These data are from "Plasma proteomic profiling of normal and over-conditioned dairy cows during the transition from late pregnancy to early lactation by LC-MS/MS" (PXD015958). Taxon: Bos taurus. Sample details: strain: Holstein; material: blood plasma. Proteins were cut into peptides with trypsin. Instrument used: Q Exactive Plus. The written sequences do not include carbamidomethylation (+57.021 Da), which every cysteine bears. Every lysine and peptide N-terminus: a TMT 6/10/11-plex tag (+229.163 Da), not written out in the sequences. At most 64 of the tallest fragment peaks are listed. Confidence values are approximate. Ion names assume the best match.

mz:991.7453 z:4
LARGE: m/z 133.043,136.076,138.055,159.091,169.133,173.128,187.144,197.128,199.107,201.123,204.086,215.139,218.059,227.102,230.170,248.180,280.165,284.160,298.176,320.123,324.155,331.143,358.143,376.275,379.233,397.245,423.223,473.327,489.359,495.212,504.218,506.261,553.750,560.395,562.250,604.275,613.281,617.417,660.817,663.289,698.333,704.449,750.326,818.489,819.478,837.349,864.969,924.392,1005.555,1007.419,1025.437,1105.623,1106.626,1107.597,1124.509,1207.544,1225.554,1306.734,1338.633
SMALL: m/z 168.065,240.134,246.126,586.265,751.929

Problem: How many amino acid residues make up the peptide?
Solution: It contains 33 residues.

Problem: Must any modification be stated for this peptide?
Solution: Yes, it bears deamidation on N28.

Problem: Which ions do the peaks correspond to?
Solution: 133.04 Imm-C(cam), 136.08 Imm-Y, 159.09 Imm-W, 169.13 internal-PV-CO, 173.13 internal-TV-CO, 187.14 internal-TL-CO, 197.13 internal-PV, 199.11 internal-PE-CO, 201.12 internal-TV, 215.14 internal-TL, 218.06 internal-GC, 227.10 internal-PE, 230.17 intact tag, 280.17 internal-PVT-H2O, 298.18 internal-PVT, 324.16 internal-PEP, 331.14 internal-LGC, 358.14 internal-MPE, 376.28 y1, 397.25 internal-PVTV, 423.22 internal-PEPV, 489.36 y2, 560.40 y3, 562.25 b3, 617.42 y4, 663.29 b4, 704.45 y5, 750.33 b5, 751.93 y12++, 819.48 y6, 864.97 y14++, 924.39 b7, 1005.56 y7, 1007.42 b8-H2O, 1025.44 b8, 1124.51 b9, 1207.54 b10-H2O, 1225.55 b10, 1338.63 b11

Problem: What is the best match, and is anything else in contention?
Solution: CGDTSSSTVTLGCLVSSYMPEPVTVTWN[Deamidated]SGALK
Assignment confidence: 95%

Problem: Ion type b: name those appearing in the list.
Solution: b3, b4, b5, b7, b8, b9, b10 and b11.

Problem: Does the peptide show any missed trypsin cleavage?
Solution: The peptide contains none.

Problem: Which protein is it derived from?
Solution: Ig-like domain-containing protein (A0A3Q1LPG0), residues 16 to 48.

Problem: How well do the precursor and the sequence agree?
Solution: Calculated m/z 991.7412 implies an error of +4.1 ppm.